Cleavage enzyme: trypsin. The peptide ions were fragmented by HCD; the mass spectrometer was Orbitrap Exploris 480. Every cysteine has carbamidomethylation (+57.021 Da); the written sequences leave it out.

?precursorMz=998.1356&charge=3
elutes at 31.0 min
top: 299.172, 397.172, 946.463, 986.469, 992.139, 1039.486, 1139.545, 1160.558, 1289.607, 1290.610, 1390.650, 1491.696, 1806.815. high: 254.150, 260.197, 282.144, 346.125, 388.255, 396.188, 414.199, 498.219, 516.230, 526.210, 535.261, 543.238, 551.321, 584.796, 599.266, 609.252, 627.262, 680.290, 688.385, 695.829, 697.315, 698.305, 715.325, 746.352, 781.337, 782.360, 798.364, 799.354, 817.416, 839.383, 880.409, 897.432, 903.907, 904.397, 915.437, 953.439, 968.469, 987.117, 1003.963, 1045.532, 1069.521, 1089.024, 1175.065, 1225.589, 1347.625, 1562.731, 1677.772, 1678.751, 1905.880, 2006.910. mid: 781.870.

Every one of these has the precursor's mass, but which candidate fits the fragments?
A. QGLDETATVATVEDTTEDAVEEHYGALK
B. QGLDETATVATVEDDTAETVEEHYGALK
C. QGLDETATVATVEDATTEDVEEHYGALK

Answer: C (QGLDETATVATVEDATTEDVEEHYGALK).

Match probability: 0.99
Assignments: 1039.486 is y19++, 992.139 is precursor-H2O+++, 1390.650 is y12, 1139.545 is y21++, 1491.696 is y13, 299.172 is b3, 397.172 is b4-NH3, 1290.610 is y11 isotope, 1160.558 is y10, 1806.815 is y16, 986.469 is b10, 1289.607 is y11, 946.463 is y8, 1175.065 is y22++, 1089.024 is y20++, 1225.589 is y23++, 1677.772 is y15, 627.262 is b6-NH3, 1003.963 is y18++, 388.255 is y4, 897.432 is b9-H2O, 817.416 is y7, 688.385 is y6, 1562.731 is y14, 1347.625 is y25++, 526.210 is b5-NH3, 282.144 is b3-NH3, 551.321 is y5, 1045.532 is y9, 903.907 is y16++, 396.188 is b4-H2O, 1069.521 is b11-H2O, 798.364 is b8-H2O, 953.439 is y17++, 414.199 is b4, 746.352 is y13++, 799.354 is b8-NH3, 968.469 is b10-H2O, 839.383 is y15++, 260.197 is y2, 698.305 is b7-NH3, 695.829 is y12++, 915.437 is b9, 1905.880 is y17, 715.325 is b7, 543.238 is b5, 346.125 is int. DET, 2006.910 is y18, 697.315 is b7-H2O, 781.870 is y14++